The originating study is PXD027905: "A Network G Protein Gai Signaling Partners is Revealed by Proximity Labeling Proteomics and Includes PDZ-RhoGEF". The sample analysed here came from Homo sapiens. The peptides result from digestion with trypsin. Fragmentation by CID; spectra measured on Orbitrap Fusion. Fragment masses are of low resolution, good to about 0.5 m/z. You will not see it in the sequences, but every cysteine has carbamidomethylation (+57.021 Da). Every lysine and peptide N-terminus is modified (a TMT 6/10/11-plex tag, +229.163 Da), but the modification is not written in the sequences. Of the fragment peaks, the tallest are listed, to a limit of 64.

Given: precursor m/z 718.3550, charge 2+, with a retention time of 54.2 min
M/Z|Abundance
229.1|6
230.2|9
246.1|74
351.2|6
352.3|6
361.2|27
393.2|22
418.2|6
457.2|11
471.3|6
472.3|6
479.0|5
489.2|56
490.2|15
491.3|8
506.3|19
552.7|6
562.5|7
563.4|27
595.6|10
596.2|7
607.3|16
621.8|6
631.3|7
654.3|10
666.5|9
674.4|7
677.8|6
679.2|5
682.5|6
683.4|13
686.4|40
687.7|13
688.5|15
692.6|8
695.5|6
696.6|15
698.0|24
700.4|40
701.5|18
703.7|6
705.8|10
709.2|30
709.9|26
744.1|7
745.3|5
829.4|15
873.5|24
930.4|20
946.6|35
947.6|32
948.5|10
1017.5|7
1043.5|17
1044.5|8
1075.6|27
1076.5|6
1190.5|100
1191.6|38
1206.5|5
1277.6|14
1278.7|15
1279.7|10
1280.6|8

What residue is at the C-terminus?
R, arginine.

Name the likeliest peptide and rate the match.
YITHESDDAR, high

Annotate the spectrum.
- 246.1: y2
- 361.2: y3
- 563.4: y5
- 829.4: y7
- 930.4: y8
- 1043.5: y9
- 393.2: b1
- 506.3: b2
- 607.3: b3
- 873.5: b5
- 1075.6: b7
- 1190.5: b8
- 631.3: b9^2
- 229.1: y2-NH3
- 709.2: parent-H2O^2
- 1044.5: y9 isotope
- 1076.5: b7 isotope
- 1191.6: b8 isotope

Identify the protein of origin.
Serine/threonine-protein kinase D2 (PRKD2, Q9BZL6), residues 827 to 836; the same sequence is also encoded elsewhere (other genes: 1).